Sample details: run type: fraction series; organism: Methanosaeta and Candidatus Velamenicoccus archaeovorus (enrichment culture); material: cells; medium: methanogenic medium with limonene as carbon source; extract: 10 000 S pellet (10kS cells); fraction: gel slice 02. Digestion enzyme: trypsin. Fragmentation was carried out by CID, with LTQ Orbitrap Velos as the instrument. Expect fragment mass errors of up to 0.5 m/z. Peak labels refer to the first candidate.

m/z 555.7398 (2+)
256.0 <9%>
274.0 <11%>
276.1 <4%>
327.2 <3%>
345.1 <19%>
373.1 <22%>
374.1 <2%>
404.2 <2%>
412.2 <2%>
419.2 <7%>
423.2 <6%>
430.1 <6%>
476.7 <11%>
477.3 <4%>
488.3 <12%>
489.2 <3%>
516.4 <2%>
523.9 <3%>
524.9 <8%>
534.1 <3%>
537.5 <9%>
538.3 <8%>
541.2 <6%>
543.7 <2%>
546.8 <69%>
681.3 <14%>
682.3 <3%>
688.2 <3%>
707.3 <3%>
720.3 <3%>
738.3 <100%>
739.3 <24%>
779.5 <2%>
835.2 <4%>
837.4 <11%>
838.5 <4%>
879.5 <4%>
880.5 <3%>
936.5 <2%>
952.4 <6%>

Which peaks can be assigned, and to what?
276.1: y2 | 423.2: y3 | 681.3: y5 | 738.3: y6 | 837.4: y7 | 419.2: y7 2+ | 952.4: y8 | 476.7: y8 2+ | 274.0: b3 | 373.1: b4 | 430.1: b5 | 688.2: b7 | 835.2: b8 | 534.1: y4-H2O | 720.3: y6-H2O | 256.0: b3-H2O | 412.2: b5-H2O | 541.2: b6-H2O | 345.1: a4 | 546.8: precursor-H2O 2+ | 374.1: b4 13C | 682.3: y5 13C | 739.3: y6 13C | 838.5: y7 13C

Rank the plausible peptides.
GTDVGEEM(+15.99)TR
How sure: 0.99